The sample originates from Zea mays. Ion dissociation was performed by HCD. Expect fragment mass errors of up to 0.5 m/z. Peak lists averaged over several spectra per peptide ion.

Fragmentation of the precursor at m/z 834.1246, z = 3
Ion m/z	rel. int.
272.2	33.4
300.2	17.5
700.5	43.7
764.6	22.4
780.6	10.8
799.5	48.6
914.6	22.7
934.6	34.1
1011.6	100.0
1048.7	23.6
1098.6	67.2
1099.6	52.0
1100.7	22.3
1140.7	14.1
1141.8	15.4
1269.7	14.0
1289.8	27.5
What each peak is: 272.2 is y2 +PR | 700.5 is y6 | 799.5 is y7 +V | 914.6 is y8 +D | 1011.6 is y9 +P | 1098.6 is y10 +S | 764.6 is b7 | 934.6 is b9 +LG | 1289.8 is b13 | 1099.6 is y10 M+1
Peptide call: ITALHLDLGINAGISPDVSPLMPR
Posterior probability: 0.90
Mods: none
Formula: C111H186N30O33S
Matched intensity: 79%
Bond coverage: 9 of 23
Source protein: Indole-3-acetaldehyde oxidase (AO1, O23887)